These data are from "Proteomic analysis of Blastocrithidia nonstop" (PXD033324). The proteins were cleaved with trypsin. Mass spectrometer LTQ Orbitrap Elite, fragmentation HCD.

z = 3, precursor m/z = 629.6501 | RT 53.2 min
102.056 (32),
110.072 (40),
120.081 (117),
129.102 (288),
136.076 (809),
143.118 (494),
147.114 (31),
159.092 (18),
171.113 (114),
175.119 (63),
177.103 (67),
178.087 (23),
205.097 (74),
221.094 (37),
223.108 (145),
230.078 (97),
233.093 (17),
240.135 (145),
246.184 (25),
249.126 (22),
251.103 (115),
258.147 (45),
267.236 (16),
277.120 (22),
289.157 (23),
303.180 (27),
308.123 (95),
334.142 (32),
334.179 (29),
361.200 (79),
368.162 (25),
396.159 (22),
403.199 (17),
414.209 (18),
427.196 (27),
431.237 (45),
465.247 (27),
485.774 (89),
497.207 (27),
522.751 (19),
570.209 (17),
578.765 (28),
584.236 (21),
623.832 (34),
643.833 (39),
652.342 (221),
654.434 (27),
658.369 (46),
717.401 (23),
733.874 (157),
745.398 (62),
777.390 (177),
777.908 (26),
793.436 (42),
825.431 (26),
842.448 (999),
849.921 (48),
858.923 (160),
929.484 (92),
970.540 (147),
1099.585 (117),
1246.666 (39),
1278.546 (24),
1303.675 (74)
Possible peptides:
1) GIYSYGFEKPSNIQQR (99%)
Precursor error: -2.0 ppm
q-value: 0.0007
Stretches of unproven order: G1-I2, N12-I13
Annotation:
102.056 (32) <immonium E>,
110.072 (40) <?>,
120.081 (117) <immonium F>,
129.102 (288) <?>,
136.076 (809) <immonium Y>,
143.118 (494) <a2>,
147.114 (31) <?>,
159.092 (18) <?>,
171.113 (114) <b2>,
175.119 (63) <y1>,
177.103 (67) <GF-CO internal>,
178.087 (23) <?>,
205.097 (74) <GF internal>,
221.094 (37) <YG internal>,
223.108 (145) <YS-CO internal>,
230.078 (97) <?>,
233.093 (17) <YS-H2O internal>,
240.135 (145) <EK-H2O internal>,
246.184 (25) <?>,
249.126 (22) <FE-CO internal>,
251.103 (115) <YS internal>,
258.147 (45) <EK internal>,
267.236 (16) <?>,
277.120 (22) <FE internal>,
289.157 (23) <?>,
303.180 (27) <y2>,
308.123 (95) <SYG internal>,
334.142 (32) <GFE internal>,
334.179 (29) <b3>,
361.200 (79) <?>,
368.162 (25) <YGF internal>,
396.159 (22) <?>,
403.199 (17) <b4-H2O>,
414.209 (18) <y3-NH3>,
427.196 (27) <?>,
431.237 (45) <y3>,
465.247 (27) <?>,
485.774 (89) <y8++>,
497.207 (27) <YGFE internal>,
522.751 (19) <?>,
570.209 (17) <?>,
578.765 (28) <?>,
584.236 (21) <?>,
623.832 (34) <y10++>,
643.833 (39) <y11-NH3++>,
652.342 (221) <y11++>,
654.434 (27) <?>,
658.369 (46) <y5>,
717.401 (23) <?>,
733.874 (157) <y12++>,
745.398 (62) <y6>,
777.390 (177) <y13++>,
777.908 (26) <?>,
793.436 (42) <?>,
825.431 (26) <y7-NH3>,
842.448 (999) <y7>,
849.921 (48) <y14-H2O++>,
858.923 (160) <y14++>,
929.484 (92) <?>,
970.540 (147) <y8>,
1099.585 (117) <y9>,
1246.666 (39) <y10>,
1278.546 (24) <?>,
1303.675 (74) <y11>